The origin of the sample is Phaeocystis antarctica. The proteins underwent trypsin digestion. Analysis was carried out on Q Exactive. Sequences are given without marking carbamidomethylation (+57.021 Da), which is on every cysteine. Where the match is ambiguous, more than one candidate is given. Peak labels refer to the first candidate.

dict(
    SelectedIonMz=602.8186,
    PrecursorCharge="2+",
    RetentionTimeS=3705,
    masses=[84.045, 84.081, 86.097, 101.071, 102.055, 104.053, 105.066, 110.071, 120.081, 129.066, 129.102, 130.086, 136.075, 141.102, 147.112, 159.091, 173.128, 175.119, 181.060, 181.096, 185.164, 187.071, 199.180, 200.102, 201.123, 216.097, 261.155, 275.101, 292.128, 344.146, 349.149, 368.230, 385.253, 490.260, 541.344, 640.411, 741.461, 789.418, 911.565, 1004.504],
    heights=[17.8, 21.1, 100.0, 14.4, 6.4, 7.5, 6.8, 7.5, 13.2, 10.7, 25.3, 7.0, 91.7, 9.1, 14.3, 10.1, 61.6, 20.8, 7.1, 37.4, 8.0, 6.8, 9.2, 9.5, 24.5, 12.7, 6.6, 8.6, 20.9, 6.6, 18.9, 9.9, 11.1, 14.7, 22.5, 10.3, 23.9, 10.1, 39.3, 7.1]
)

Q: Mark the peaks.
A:
y1: 147.112
y2: 261.155
y4: 490.260
y6: 789.418
y8: 1004.504
b2: 201.123
y1-H2O: 129.102
y1-NH3: 130.086
a2: 173.128
imm. Q-NH3: 84.045
imm. K-NH3: 84.081
imm. L/I: 86.097
imm. Q: 101.071
imm. W: 159.091

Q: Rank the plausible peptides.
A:
- SLSQWLTQNK (confidence 0.99)
Further peaks fit a co-eluting peptide: YQGLTVGVPLR, 2+, precursor 601.85. Ions: y1 175.119, b2 292.128, b3 349.149, y3 385.253, y5 541.344, y6 640.411, y7 741.461, y9 911.565